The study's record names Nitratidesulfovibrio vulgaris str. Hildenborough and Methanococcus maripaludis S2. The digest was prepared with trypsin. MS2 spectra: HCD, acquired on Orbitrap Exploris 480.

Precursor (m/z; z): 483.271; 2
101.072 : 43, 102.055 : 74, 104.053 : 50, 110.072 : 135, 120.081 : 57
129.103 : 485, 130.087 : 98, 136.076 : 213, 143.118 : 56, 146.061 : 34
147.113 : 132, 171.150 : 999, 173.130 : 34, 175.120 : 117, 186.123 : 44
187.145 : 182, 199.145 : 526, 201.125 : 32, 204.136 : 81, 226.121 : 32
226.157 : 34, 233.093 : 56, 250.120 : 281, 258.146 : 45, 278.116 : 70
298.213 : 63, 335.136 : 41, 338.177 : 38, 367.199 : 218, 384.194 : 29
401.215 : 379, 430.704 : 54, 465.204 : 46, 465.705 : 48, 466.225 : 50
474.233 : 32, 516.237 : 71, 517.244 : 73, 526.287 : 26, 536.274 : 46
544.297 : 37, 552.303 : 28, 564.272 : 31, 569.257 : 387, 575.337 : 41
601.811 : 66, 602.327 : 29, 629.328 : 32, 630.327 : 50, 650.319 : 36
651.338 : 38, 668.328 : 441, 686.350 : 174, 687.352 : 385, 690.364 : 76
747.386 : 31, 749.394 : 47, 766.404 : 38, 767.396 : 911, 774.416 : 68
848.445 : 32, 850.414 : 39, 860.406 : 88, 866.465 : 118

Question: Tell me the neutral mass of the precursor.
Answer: The value is 964.527 Da, the product of (m/z − 1.00728) and 2.

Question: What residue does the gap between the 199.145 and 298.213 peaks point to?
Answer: Difference 99.068, in line with valine (V) (residue mass 99.068).

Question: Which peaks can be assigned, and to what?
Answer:
a2 171.150
y7 767.396
b2 199.145
y1-H2O 129.103
y6 668.328
y5 569.257
y3 367.199
immonium Y 136.076
y1 147.113
y8 866.465
y1-NH3 130.087
y2 204.136
b3 298.213
y4-NH3 465.204
y2-H2O 186.123
y6-H2O 650.319

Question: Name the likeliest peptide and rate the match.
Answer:
- VVVVSDYGK (0.99)
Looks chimeric with: NYGIDPER (2+), giving y1 175.120, b2 278.116, b3 335.136, y3 401.215, y5 629.328, y6 686.350